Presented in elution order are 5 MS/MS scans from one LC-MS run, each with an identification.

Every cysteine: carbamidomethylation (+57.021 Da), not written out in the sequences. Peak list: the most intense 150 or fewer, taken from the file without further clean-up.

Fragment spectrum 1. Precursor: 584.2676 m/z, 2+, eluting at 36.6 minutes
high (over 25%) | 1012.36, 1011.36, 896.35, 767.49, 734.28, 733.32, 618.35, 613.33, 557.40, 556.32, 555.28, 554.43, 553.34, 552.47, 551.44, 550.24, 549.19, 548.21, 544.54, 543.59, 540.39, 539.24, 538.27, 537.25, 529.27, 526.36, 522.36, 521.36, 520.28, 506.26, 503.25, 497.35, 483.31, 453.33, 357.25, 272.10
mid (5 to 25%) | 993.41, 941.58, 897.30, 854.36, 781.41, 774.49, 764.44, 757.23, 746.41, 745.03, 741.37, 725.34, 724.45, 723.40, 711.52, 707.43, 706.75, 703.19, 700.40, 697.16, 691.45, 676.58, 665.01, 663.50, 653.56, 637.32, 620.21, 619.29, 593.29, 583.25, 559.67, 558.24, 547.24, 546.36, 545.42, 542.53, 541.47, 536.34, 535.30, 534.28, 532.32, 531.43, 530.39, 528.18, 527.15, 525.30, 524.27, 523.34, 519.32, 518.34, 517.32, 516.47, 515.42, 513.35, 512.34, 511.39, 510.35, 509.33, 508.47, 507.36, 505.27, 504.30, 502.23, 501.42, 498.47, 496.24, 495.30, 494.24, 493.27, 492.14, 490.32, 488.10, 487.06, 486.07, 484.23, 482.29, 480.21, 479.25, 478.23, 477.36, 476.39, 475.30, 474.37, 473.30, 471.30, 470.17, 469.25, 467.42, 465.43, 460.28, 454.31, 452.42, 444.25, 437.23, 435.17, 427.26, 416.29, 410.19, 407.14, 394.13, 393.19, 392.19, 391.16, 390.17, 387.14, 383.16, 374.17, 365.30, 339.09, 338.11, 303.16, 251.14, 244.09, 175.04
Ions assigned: y(1) at 175.04; y(2) at 303.16; y(3) at 416.29; y(4) at 503.25; y(5) at 618.35; y(6) at 733.32; y(7) at 896.35; y(8) at 1011.36; y(8)^2 at 506.26; b(3) at 272.10; b(4) at 435.17; b(9) at 993.41; a(3) at 244.09; a(4) at 407.14; y(4) 13C at 504.30; y(5) 13C at 619.29; y(6) 13C at 734.28; y(7) 13C at 897.30; y(8) 13C at 1012.36
Candidate: GVDYDDSLQR (99%)
Mass error: +0.2 ppm | Matched intensity: 20%

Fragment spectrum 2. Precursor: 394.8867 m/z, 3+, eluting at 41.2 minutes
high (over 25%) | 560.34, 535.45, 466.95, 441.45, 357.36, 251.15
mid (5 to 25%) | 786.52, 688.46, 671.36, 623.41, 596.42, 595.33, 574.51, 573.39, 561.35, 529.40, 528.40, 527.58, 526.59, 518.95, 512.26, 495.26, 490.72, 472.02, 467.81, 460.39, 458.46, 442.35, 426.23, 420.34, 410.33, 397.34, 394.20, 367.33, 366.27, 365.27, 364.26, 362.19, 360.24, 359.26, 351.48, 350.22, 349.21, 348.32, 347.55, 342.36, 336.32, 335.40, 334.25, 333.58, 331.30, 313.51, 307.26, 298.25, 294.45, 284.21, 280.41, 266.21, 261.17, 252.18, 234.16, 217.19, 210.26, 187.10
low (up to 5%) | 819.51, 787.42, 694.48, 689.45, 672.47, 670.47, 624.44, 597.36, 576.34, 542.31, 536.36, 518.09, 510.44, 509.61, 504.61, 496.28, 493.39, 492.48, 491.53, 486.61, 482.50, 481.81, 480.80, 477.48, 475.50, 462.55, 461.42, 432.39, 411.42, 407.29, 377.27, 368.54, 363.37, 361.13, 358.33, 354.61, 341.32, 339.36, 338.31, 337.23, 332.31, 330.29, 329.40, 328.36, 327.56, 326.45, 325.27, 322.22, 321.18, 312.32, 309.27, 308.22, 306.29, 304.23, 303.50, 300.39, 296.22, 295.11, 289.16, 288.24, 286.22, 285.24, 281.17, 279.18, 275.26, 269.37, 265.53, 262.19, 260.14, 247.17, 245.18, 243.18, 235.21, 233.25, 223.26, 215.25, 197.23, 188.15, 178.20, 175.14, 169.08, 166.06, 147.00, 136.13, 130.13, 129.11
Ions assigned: y(2) at 284.21; y(3) at 397.34; y(4) at 560.34; y(5) at 688.46; y(6) at 819.51; y(6)^2 at 410.33; y(7)^2 at 466.95; y(8)^2 at 535.45; y(8)^3 at 357.36; b(2) at 251.15; b(3) at 364.26; b(4) at 495.26; b(5) at 623.41; b(8)^2 at 518.95; y(5)-NH3 at 671.36; b(7)-H2O^2 at 441.45; a(3) or y(5)-NH3^2 at 336.32; immonium Y at 136.13; b(4) 13C at 496.28; y(4) 13C at 561.35; b(5) 13C at 624.44; y(5)-NH3 13C at 672.47; y(5) 13C at 689.45
Candidate: LHLMQYLHK (99%)
Mass error: +0.3 ppm | Matched intensity: 41% | Species: Trypanosoma cruzi

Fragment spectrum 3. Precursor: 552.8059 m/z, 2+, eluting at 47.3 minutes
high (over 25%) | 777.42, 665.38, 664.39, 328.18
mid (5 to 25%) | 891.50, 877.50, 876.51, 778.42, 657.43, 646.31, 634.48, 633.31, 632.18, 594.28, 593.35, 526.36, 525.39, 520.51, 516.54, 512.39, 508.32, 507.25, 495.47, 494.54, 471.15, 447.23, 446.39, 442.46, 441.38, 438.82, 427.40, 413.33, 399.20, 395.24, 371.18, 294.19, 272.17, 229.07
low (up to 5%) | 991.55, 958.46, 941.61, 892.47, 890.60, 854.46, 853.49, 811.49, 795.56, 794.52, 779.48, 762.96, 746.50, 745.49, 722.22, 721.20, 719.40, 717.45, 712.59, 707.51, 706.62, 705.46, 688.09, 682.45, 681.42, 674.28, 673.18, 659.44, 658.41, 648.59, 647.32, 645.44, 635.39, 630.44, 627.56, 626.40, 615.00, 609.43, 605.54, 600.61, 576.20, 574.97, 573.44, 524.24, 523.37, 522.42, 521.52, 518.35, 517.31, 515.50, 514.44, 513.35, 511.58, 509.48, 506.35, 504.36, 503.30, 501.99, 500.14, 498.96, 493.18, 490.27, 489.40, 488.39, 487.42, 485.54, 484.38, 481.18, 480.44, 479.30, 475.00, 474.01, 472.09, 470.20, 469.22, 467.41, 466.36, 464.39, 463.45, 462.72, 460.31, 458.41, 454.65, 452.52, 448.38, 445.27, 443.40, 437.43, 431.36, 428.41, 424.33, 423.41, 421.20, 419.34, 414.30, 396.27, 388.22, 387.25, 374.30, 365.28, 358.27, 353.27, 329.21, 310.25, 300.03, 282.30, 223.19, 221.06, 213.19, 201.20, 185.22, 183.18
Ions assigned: y(2) at 294.19; y(3) at 365.28; y(4) at 479.30; y(5) at 593.35; y(6) at 664.39; y(7) at 777.42; y(8) at 876.51; y(8)^2 at 438.82; y(9) at 991.55; b(2) at 229.07; b(3) at 328.18; b(4) at 441.38; b(5) at 512.39; b(6) at 626.40; b(8) at 811.49; b(3)-H2O at 310.25; a(2) at 201.20; a(4) at 413.33; b(5) 13C at 513.35; y(5) 13C at 594.28; y(6) 13C at 665.38; y(7) 13C at 778.42; y(8) 13C at 877.50
Candidate: LDVIANNAFK (99%)
Mass error: -0.2 ppm | Matched intensity: 44% | Species: Trypanosoma cruzi

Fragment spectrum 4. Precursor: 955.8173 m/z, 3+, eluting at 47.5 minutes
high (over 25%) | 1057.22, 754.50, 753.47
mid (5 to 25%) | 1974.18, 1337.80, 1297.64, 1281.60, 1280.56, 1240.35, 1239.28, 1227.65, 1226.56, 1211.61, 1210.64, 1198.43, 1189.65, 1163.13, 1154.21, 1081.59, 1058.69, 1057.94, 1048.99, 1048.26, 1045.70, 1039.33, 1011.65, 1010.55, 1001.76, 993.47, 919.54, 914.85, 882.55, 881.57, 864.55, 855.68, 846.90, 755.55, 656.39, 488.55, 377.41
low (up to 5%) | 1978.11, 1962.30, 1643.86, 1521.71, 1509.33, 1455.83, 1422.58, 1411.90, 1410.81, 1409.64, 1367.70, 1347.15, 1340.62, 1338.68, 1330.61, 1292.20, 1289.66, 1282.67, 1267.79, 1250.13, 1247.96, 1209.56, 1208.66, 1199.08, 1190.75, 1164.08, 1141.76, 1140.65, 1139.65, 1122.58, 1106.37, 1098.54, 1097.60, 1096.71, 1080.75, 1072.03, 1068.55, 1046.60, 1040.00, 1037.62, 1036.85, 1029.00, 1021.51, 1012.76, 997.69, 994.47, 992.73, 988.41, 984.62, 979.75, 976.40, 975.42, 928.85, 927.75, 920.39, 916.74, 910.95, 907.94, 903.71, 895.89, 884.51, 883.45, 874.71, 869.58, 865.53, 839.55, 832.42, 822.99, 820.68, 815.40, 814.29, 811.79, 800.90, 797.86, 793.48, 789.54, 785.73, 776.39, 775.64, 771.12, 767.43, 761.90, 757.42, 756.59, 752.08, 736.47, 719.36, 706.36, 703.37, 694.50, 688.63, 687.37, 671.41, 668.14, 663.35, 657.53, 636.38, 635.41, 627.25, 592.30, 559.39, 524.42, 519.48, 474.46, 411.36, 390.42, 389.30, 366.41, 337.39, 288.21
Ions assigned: y(2) at 288.21; y(3) at 389.30; y(5) at 559.39; y(6) at 656.39; y(7) at 753.47; y(7)^2 at 377.41; y(8) at 881.57; y(10) at 1139.65; y(11) at 1226.56; y(12) at 1297.64; y(14) at 1455.83; y(20)^2 at 1045.70; y(23)^2 at 1198.43; b(9) at 776.39; b(12) at 1097.60; b(13) at 1210.64; b(14) at 1281.60; b(22)^2 at 1057.22; b(26)^2 at 1239.28; y(7)-NH3 at 736.47; y(10)-NH3 at 1122.58; y(11)-H2O at 1208.66; b(8)-H2O at 687.37; b(22)-H2O^2 at 1048.26; b(20)-H2O^2 or y(18)-H2O^2 at 919.54; y(9) or b(11) at 1010.55; y(6) 13C at 657.53; y(7) 13C at 754.50; y(8) 13C at 882.55; b(12) 13C at 1098.54; b(13) 13C at 1211.61; b(14) 13C at 1282.67
Candidate: IGGGSVAYAPHSIAEGTASEEQPPAVTIR (99%)
Mass error: -0.1 ppm | Matched intensity: 47% | Species: Trypanosoma cruzi

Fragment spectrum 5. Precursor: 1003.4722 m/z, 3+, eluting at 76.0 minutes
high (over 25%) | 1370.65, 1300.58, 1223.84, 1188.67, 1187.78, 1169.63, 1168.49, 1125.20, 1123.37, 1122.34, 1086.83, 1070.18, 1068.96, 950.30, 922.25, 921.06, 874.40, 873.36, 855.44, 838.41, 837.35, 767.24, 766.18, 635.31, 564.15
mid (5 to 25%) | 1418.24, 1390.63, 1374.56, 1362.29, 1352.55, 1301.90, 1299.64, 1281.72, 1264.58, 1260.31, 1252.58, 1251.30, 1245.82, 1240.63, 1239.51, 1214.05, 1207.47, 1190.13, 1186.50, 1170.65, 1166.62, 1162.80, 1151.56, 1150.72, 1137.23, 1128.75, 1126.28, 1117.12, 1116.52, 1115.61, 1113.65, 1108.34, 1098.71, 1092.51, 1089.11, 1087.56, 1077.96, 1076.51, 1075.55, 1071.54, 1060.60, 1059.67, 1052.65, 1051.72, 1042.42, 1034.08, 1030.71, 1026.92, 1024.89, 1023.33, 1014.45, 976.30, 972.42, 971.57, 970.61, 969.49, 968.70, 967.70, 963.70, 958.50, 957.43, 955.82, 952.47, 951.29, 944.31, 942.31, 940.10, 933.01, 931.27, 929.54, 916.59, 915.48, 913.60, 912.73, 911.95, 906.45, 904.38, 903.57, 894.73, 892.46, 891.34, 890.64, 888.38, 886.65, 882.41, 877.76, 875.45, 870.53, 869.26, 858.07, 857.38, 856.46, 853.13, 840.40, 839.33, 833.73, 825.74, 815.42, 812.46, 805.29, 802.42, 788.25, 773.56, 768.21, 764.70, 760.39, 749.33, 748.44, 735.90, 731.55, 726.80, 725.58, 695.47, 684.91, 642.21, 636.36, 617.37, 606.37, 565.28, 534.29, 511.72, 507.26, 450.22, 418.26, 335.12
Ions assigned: y(2) at 335.12; y(3) at 450.22; y(5) at 635.31; y(6) at 766.18; y(7) at 837.35; y(8) at 950.30; y(16)^2 at 921.06; y(19)^2 at 1068.96; y(20)^2 at 1125.20; b(4) at 507.26; b(7) at 760.39; b(8) at 873.36; b(11) at 1168.49; b(20)^2 at 1086.83; b(21)^2 at 1122.34; b(22)^2 at 1187.78; y(5)-H2O at 617.37; b(8)-H2O at 855.44; y(4) or b(5) at 564.15; y(5) 13C at 636.36; y(6) 13C at 767.24; y(7) 13C at 838.41; b(8)-H2O 13C at 856.46; y(8) 13C at 951.29
Candidate: EETFGPVLPVVPFSTEEEAIAMANDCR (90%)
Mass error: +0.1 ppm | Matched intensity: 33% | Species: Trypanosoma cruzi

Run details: The sample derives from Trypanosoma cruzi Dm28c. Sample conditions: strain: Dm28c; genotype: wild type. Protease used: trypsin. Measurements were performed with LTQ Orbitrap XL ETD as the instrument. Fragment tolerance: 0.5 m/z.